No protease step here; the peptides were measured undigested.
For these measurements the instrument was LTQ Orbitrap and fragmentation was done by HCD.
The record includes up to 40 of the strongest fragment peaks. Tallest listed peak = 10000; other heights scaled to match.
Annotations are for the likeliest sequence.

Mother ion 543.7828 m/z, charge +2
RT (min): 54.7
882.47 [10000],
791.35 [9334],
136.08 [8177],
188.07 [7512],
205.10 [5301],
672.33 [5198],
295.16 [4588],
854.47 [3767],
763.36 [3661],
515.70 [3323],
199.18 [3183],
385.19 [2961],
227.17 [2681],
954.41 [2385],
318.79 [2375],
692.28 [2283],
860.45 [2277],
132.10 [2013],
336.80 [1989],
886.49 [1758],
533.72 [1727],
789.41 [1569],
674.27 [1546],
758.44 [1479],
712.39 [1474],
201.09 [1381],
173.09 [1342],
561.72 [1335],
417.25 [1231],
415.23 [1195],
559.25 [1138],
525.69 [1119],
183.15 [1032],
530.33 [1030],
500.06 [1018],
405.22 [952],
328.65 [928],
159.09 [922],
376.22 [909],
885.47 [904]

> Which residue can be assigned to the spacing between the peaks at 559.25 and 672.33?
The gap equals 113.08 and corresponds to leucine or isoleucine (L/I), which has a residue mass of 113.08.

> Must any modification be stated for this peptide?
No, none to report.

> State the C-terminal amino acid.
Tryptophan, written W.

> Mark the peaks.
205.10 y(1), 415.23 y(3), 201.09 b(2), 559.25 b(5), 672.33 b(6), 385.19 b(7)++, 882.47 b(8), 173.09 a(2), 854.47 a(8), 159.09 imm W

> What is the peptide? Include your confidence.
AESRDIPIW
Probability correct: 99%

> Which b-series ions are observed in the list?
b2, b5, b6, b7 and b8.